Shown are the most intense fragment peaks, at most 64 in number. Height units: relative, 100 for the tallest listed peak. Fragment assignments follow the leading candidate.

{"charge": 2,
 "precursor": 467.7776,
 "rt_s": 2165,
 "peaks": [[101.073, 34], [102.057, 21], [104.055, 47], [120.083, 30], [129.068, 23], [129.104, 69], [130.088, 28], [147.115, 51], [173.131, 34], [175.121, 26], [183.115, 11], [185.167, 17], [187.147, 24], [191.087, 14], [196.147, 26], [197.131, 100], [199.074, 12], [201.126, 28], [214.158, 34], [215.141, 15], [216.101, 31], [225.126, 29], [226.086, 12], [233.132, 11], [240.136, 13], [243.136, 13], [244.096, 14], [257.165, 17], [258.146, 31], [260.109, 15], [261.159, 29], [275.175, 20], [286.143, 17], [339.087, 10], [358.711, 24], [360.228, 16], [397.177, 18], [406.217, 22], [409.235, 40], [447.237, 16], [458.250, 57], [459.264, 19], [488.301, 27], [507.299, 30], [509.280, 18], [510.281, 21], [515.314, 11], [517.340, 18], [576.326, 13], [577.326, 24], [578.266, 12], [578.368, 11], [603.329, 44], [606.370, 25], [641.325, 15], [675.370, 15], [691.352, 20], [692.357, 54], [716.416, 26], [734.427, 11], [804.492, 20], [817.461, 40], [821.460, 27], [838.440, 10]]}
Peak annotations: y(1) +K (147.115); y(2) +N (261.159); y(3) +V (360.228); y(4) +F (507.299); y(5) +V (606.370); y(6) +Q (734.427); y(7) +S (821.460); b(2) +LS (201.126); y(1)-H2O (129.104); y(1)-NH3 (130.088); b(2)-H2O (183.115); a(2) (173.131); prec-NH3^2+ (459.264); imm Q (101.073); imm F (120.083)
Leading candidate: LSQVFVNK (high)
Mods: none; Formula: C43H71N11O12; Mass error: +13.1 ppm; Cleavages seen: 7 of 7; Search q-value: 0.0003; Neutral mass: 933.541 Da
Likely interfering peptide: NEELVTLDGQKR, 3+, precursor 467.92. Ions: y(1) (175.121); b(2) (244.096); y(4) (488.301); y(5) (603.329); y(6) (716.416); y(7) (817.461)

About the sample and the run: Sample conditions: material: bacterial cells; medium: meat simulation medium; time: exponential growth phase. Digested with trypsin. Instrument and fragmentation method: Q Exactive HF-X, HCD.